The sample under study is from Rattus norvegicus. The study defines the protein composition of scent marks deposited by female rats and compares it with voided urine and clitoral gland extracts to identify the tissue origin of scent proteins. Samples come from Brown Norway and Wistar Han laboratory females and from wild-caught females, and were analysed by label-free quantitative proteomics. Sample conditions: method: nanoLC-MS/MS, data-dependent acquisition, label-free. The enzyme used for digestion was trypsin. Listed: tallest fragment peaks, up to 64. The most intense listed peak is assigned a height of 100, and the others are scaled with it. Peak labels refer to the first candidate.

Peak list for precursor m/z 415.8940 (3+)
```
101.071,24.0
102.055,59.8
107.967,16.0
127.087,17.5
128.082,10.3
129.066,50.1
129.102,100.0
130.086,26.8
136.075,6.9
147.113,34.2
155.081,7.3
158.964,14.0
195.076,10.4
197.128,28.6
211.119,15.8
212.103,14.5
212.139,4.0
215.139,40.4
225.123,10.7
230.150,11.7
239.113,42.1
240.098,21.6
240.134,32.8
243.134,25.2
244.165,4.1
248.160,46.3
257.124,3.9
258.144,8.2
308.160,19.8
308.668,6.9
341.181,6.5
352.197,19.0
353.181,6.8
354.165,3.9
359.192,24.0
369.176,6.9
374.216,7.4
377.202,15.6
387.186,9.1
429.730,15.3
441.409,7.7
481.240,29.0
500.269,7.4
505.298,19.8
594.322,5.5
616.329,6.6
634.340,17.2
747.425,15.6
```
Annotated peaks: 101.071 a1, 102.055 Imm-E, 129.102 y1-18, 130.086 y1-17, 147.113 y1, 215.139 int(LE-28), 225.123 int(LE-18), 230.150 y2-18, 239.113 b2-18, 240.098 b2-17, 240.134 int(EK-18), 243.134 int(LE), 248.160 y2, 257.124 b2, 258.144 int(EK), 308.668 y5-18^2, 352.197 b3-18, 353.181 b3-17, 359.192 y3-18, 369.176 int(EKE-18), 374.216 y6^2, 377.202 y3, 387.186 int(EKE), 429.730 y7-18^2, 481.240 b4-18, 500.269 int(ELEK), 505.298 y4, 594.322 b5-18, 616.329 y5-18, 634.340 y5, 747.425 y6
Proposed sequence: QQLELEKETK [0.99]
Modified residues: none; Error: -0.9 ppm; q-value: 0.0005